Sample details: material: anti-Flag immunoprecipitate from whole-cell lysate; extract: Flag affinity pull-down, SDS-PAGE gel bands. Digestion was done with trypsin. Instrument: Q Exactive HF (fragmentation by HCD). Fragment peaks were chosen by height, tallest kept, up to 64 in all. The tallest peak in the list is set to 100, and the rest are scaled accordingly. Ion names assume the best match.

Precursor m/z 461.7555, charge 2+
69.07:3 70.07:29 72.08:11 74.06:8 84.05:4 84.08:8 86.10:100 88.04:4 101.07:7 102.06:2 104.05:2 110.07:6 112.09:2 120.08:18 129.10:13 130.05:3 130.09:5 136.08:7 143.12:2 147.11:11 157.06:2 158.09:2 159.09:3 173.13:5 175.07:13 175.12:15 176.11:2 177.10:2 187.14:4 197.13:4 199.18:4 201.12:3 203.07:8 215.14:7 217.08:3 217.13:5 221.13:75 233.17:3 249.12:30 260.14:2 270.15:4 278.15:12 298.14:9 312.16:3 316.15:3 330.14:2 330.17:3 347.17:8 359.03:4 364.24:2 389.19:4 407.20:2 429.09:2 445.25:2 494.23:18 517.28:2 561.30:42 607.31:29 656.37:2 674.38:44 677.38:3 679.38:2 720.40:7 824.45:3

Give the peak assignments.
175.12: y1 +R; 347.17: y3 +GD; 561.30: y5 +TI; 674.38: y6 +I; 249.12: b2 +TF; 158.09: y1-NH3; 656.37: y6-H2O; 445.25: b4-H2O; 74.06: a1; 221.13: a2; 187.14: int IT-CO; 197.13: int IT-H2O; 215.14: int IT; 86.10: imm(L/I); 88.04: imm(D); 112.09: imm(R-NH3); 120.08: imm(F)

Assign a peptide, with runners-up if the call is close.
TFITIGDR 95%

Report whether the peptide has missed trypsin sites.
Zero missed sites.

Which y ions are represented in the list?
y1, y3, y5 and y6.